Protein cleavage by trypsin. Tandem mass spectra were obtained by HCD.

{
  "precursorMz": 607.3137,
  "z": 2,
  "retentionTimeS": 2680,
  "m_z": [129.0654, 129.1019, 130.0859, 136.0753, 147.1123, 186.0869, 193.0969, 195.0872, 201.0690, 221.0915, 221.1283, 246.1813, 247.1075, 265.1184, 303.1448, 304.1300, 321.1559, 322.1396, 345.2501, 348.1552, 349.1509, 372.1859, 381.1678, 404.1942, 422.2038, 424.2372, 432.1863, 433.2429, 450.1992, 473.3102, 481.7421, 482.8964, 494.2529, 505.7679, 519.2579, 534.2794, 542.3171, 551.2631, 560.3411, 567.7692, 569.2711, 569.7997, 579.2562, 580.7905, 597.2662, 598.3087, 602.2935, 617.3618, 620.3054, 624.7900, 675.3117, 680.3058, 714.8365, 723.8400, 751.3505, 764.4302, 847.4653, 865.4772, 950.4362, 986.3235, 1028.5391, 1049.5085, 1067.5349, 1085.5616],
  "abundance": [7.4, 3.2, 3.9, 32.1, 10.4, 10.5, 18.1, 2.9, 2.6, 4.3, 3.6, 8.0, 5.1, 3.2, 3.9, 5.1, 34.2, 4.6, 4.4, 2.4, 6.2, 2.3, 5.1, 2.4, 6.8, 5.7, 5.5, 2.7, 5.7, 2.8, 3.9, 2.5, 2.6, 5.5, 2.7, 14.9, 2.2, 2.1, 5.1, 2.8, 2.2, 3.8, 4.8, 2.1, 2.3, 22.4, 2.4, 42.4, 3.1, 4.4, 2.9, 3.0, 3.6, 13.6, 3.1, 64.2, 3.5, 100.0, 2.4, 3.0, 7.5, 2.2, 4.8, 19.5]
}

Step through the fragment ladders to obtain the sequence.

Precursor m/z 607.3137 at 2+ works out to 1212.613 Da neutral mass.

Reading the y ions from the C-terminus, with water plus a proton (19.018) as the start:
y1 147.1123: +128.0945 = K
y2 246.1813: +99.0690 = V
y3 345.2501: +99.0688 = V
y4 473.3102: +128.0601 = Q
y5 560.3411: +87.0309 = S
y6 617.3618: +57.0207 = G
y7 764.4302: +147.0684 = F
y8 865.4772: +101.0470 = T
y9 1028.5391: +163.0619 = Y
y10 1085.5616: +57.0225 = G
The last y ion falls 128.06 short of MH+, which corresponds to a gap, perhaps Q, or A + G

b ions: N-terminus first, starting mass one proton (1.007):
b? 129.0654: +128.0581 = a gap, perhaps Q, or A + G
b? 186.0869: +57.0215 = G
b? 349.1509: +163.0640 = Y
b? 450.1992: +101.0483 = T
b? 597.2662: +147.0670 = F

Combined: {128.0581}GYTFGSQVVK. These steps give only the mass of each gap.

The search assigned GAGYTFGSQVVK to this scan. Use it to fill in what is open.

128.0581: GA, 128.059 by calculation
Its calculated mass is 1212.614 Da, and the precursor gives 1212.613.

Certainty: confident, 99%
Matched peaks: b2+ 129.07; y1-H2O+ 129.10; y1-NH3+ 130.09; immonium Y 136.08; y1+ 147.11; b3+ 186.09; internal GY-CO 193.10; internal GY 221.09; y2+ 246.18; internal YT-H2O 247.11; internal YT 265.12; internal GYT-H2O 304.13; a4+ 321.16; internal GYT 322.14; y3+ 345.25; b4+ 349.15; internal GSQV 372.19; a5+ 422.20; y8-H2O++ 424.24; b5-H2O+ 432.19; y8++ 433.24; b5+ 450.20; y4+ 473.31; y9-H2O++ 505.77; y10-H2O++ 534.28; y5+ 560.34; a6+ 569.27; y11-H2O++ 569.80; b6-H2O+ 579.26; b6+ 597.27; parent-H2O++ 598.31; y6+ 617.36; y7+ 764.43; y8-H2O+ 847.47; y8+ 865.48; b10-H2O+ 950.44; y9+ 1028.54; b11-H2O+ 1049.51; y10+ 1085.56